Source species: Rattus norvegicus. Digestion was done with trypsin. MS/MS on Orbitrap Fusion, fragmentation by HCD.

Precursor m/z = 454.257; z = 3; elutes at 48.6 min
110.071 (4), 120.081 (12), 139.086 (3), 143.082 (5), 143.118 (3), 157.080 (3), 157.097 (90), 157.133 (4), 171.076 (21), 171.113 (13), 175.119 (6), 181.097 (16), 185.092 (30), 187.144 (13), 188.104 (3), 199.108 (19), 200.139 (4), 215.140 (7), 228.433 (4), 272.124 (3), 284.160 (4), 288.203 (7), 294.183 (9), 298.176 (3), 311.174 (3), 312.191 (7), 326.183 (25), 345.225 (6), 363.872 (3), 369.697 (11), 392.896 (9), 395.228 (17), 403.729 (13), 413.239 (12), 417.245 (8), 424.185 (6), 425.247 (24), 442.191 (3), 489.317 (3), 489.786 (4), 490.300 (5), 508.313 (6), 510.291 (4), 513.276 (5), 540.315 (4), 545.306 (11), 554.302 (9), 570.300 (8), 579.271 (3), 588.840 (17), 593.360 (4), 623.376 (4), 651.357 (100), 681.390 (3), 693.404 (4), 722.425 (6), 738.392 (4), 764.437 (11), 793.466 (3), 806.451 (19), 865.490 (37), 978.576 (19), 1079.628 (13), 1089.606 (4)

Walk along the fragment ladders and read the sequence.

Since the precursor at m/z 454.257 has charge 3+, its neutral mass is 1359.749 Da.

Series: y; read from: C-terminus; start: water plus a proton (19.018):
y1 175.119: +156.101 = R
y2 288.203: +113.084 = L/I
y3 417.245: +129.042 = E
y4 554.302: +137.057 = H
y5 651.357: +97.055 = P
y6 764.437: +113.080 = L/I
y7 865.490: +101.053 = T
y8 978.576: +113.086 = L/I
y9 1079.628: +101.052 = T
Mass difference, last y ion to MH+: 281.13 = residues not identified by this step

Combined: [gap 281.13]TLTLPHELR. These steps give only the mass of each gap. L = Leu or Ile.

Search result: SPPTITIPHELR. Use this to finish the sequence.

The gap of 281.13 is SPP, calculated 281.138.
The peptide's calculated mass is 1359.751 Da.

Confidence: very strong, 99%
Peak identities:
y1 175.119
y2 288.203
y3 417.245
y4 554.302
y5 651.357
y5(2+) 326.183
y6 764.437
y7 865.490
y8 978.576
y8(2+) 489.786
y9 1079.628
y9(2+) 540.315
y10(2+) 588.840
y10(3+) 392.896
y11(3+) 425.247
b2 185.092
a2 157.097
internal PT-CO 171.113
internal PT-H2O 181.097
internal TI-CO 187.144
internal PT 199.108
internal TI 215.140
internal PTI-H2O 294.183
internal PTI 312.191
internal PTIT 413.239
internal PPTIT 510.291
internal PPTITI 623.376
Imm-H 110.071